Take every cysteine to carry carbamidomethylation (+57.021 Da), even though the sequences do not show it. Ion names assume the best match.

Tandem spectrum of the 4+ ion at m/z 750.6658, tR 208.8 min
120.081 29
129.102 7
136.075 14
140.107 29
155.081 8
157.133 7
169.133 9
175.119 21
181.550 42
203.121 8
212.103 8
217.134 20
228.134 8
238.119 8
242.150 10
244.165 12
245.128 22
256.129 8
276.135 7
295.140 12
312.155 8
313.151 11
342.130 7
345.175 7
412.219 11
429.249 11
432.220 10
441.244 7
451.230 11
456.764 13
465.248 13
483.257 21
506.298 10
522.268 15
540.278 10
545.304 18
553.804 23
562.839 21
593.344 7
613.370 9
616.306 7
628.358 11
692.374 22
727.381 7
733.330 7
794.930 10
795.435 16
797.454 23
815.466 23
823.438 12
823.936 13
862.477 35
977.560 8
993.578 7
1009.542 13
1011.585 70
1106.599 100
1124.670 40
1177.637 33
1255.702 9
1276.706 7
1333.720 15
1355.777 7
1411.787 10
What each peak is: no assignments
Best hit: not identified
Neutral mass: 2998.634 Da

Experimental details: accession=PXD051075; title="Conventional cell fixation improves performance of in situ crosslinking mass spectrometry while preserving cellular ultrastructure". Organisms in this study: Escherichia coli and Homo sapiens. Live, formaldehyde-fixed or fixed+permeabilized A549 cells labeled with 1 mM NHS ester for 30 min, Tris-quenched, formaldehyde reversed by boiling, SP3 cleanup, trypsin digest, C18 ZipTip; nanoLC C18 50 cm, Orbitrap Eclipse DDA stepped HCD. Recorded for this sample: strain: A549; material: cells; treatment: 4% formaldehyde fixation; dose: 1 mM labeling reagent; time: 30 min labeling; medium: Ham's F-12K with 10% FBS. Digestion: trypsin. Instrument = Orbitrap Eclipse; fragmentation = HCD.